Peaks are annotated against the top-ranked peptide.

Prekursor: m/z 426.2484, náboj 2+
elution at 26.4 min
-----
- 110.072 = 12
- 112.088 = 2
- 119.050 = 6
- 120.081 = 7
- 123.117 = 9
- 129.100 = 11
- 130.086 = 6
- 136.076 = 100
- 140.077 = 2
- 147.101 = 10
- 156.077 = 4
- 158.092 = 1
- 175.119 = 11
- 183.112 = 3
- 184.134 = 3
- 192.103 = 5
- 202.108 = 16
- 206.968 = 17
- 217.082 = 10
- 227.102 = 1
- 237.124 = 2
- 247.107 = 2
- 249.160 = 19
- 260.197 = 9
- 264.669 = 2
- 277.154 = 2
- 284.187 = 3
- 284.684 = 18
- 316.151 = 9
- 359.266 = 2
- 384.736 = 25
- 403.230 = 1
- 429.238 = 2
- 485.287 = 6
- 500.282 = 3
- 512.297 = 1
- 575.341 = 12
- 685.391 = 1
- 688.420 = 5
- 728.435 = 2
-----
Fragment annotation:
260.197,y2 +LK
359.266,y3 +V
575.341,y5 +SE
688.420,y6 +L
277.154,b2 +YL
130.086,y1-NH3
249.160,a2
217.082,SE internal
316.151,SEV internal
429.238,LSEV internal
136.076,imm. Y
Shortlist:
1. YLSEVLK [strong, 90%]
Molecular formula: C40H66N8O12; Calculated mass: 850.4800 Da; Explained intensity: 48%; Cleavages seen: 4 of 6

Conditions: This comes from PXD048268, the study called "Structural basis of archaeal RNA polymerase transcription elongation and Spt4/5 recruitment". The sample material stems from Pyrococcus furiosus. Conditions of this sample: material: His-tag affinity eluate from cell lysate; genotype: His-tagged rpoD (RNA polymerase subunit D); treatment: pulldown bait: His-tagged RNA polymerase; time: 12 hours growth; medium: half-strength SME with yeast extract, peptone, pyruvate; setting: 95 °C, anaerobic. Digestion was done with trypsin. Tandem mass spectra were obtained on Q Exactive HF.